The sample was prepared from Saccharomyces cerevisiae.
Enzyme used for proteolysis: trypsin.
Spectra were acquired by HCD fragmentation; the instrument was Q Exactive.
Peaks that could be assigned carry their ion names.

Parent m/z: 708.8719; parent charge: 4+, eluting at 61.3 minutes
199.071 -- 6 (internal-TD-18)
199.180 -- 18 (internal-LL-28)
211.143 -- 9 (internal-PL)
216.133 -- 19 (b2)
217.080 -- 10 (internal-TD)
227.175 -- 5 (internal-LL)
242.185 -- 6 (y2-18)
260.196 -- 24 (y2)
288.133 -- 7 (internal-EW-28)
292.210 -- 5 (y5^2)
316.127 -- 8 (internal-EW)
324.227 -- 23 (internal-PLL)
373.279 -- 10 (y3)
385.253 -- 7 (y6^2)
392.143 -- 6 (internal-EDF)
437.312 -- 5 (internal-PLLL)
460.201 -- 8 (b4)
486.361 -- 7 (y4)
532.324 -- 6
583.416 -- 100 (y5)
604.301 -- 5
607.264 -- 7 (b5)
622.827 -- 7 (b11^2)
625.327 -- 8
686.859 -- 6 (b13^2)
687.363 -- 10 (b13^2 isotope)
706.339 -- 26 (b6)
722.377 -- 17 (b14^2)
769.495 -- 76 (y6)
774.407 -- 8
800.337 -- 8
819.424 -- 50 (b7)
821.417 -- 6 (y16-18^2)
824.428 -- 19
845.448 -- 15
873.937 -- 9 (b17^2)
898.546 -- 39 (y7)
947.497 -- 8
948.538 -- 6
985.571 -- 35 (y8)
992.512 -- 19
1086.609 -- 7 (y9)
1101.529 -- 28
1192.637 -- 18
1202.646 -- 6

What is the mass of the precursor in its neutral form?
2831.458 Da, where the mass equals 4 times (m/z − 1.00728).

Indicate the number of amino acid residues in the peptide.
It contains 26 residues.

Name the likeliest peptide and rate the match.
#1 SKEDFVIKPEAAGASTDTSEWPLLLK [99%]

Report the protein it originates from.
H/ACA ribonucleoprotein complex subunit CBF5 (CBF5, P33322), residues 2 to 27.